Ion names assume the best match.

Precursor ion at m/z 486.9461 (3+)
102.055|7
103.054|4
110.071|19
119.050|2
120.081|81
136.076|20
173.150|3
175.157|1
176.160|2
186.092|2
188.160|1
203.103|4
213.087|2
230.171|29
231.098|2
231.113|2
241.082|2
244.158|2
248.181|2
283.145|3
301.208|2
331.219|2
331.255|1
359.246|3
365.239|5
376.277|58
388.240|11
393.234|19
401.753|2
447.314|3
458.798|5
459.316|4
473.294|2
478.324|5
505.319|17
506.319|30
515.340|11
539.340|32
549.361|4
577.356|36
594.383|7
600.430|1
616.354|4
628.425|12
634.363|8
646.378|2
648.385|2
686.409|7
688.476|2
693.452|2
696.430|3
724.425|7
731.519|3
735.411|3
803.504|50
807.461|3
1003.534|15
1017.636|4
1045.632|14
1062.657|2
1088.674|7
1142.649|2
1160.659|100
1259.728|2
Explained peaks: 376.277 is y1 +K(tmt); 505.319 is y2 +E; 634.363 is y3 +E; 735.411 is y4 +T; 393.234 is b1 +(tmt)-Y; 506.319 is b2 +L; 577.356 is b3 +A; 724.425 is b4 +F; 359.246 is y1-17; 244.158 is y2-18^2; 616.354 is y3-18; 807.461 is b5-18; 365.239 is a1; 478.324 is a2; 549.361 is a3; 696.430 is a4; 203.103 is internal TE-28; 213.087 is internal TE-18; 231.098 is internal TE; 102.055 is Imm-E; 120.081 is Imm-F; 136.076 is Imm-Y; 230.171 is whole tag
Putative IDs: {"(tmt)-YLAFTEEK(tmt)": "99%"}
Mods: a TMT 6/10/11-plex tag on the N-terminus and a TMT 6/10/11-plex tag on K8
Elemental formula: C63[13C]8H109N11[15N]2O19
Calculated monoisotopic mass: 1457.8172 Da
Bond coverage: 7 of 7
Source protein: AT-rich interactive domain-containing protein 1A (ARID1A, O14497)
Observed mass: 1457.816 Da
Order not shown by the fragments: none

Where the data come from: This sample is of Homo sapiens origin. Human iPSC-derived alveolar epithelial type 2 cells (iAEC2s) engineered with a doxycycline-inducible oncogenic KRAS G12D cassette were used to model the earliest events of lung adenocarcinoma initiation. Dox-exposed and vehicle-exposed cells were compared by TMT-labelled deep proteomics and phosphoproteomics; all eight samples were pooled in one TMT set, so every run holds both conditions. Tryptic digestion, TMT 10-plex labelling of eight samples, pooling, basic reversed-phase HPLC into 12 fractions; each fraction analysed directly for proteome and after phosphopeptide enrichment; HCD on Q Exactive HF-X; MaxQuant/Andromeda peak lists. Sample conditions: strain: iPSC line with NKX2-1 GFP and SFTPC tdTomato reporters; material: iPSC-derived alveolar epithelial type 2 cells; genotype: doxycycline-inducible KRAS G12D in AAVS1; extract: whole proteome; tmt mix: doxycycline vs vehicle. Proteolysis: trypsin. Acquisition instrument: Q Exactive HF-X. Multiply charged fragments may be listed at their singly charged m/z, since the data were charge-deconvoluted.